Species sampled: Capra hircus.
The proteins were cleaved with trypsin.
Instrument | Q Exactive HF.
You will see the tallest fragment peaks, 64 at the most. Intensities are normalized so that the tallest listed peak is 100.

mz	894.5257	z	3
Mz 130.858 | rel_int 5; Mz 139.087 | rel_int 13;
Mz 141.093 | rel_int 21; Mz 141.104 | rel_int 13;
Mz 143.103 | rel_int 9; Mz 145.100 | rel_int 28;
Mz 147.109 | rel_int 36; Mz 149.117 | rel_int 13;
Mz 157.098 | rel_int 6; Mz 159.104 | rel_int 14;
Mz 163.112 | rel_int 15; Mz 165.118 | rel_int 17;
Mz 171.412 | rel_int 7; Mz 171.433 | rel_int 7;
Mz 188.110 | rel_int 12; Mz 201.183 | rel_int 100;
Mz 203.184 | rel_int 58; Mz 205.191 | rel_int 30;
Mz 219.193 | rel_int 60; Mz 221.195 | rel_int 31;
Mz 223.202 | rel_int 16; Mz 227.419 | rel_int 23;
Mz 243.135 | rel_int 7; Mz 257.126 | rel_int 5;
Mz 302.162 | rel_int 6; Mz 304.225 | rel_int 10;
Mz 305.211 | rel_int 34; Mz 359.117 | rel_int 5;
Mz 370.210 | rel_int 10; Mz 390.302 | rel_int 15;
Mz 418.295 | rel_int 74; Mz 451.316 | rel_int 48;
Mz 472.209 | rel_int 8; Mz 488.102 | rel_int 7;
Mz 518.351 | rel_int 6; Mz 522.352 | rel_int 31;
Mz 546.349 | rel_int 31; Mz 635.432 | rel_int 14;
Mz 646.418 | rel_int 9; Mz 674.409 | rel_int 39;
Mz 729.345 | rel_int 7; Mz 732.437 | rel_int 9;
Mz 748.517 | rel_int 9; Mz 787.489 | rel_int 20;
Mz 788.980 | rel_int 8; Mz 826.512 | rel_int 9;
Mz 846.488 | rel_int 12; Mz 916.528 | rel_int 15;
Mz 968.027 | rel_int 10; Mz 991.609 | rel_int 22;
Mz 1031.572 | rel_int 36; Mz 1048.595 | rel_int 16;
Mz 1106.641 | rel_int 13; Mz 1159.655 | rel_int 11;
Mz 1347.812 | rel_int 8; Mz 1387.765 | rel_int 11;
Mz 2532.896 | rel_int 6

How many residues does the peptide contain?
It has 15 residues.

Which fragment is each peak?
305.21 (cleaved tag), 390.30 (a1), 418.30 (b1), 451.32 (y1), 518.35 (a2), 522.35 (y2), 546.35 (b2), 635.43 (y3), 646.42 (a3), 674.41 (b3), 732.44 (b7++), 748.52 (y4), 787.49 (b4), 788.98 (b8++), 916.53 (b5), 991.61 (y6), 1031.57 (b6)

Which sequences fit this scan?
[iTRAQ8plex]-LQQLEDK[iTRAQ8plex]LNNELLAK[iTRAQ8plex]
Match confidence: 90%

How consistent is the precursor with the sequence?
Theoretical m/z = 894.5370, thus error = -12.6 ppm.

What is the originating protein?
Alpha-1-antiproteinase (SERPINA1, P34955, Bos taurus), residues 282 to 296; the same sequence is also encoded elsewhere (other genes: 2).